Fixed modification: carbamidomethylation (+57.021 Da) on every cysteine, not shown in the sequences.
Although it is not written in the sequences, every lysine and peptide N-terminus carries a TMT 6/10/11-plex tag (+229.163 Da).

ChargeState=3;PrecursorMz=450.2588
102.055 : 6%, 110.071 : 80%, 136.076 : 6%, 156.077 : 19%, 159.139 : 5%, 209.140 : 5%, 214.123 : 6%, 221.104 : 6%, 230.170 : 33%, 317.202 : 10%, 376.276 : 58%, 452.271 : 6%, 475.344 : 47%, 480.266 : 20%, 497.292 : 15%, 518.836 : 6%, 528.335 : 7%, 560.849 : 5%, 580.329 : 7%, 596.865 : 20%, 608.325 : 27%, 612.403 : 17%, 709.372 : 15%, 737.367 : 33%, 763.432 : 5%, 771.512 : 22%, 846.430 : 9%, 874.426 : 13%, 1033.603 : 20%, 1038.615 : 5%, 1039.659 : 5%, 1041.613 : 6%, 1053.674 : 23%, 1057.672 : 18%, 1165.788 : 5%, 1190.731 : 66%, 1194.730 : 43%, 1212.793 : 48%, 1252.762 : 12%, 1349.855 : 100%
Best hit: SYQEHVK
Match probability: 99%
Also possible: none close
Formula: C55[13C]8H99N13[15N]2O17 | Calculated mass: 1347.7552 Da | Intensity explained: 45% | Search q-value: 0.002
Identified fragments: 102.06 immonium E; 110.07 immonium H; 136.08 immonium Y; 230.17 whole tag; 317.20 b(1); 376.28 y(1); 452.27 a(2); 475.34 y(2); 480.27 b(2); 580.33 a(3); 608.33 b(3); 612.40 y(3); 709.37 a(4); 737.37 b(4); 846.43 a(5); 874.43 b(5)

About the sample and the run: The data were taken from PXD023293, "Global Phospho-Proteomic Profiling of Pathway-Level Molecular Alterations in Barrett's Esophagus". The sample is from Homo sapiens. Sample conditions: material: esophageal biopsy; multiplexed: Barrett's esophagus, paired adjacent normal and non-Barrett's control biopsies. The digesting enzyme was trypsin. Data acquired on Q Exactive HF-X. Processing: isotope clusters collapsed and converted to charge 1; other peaks left as measured.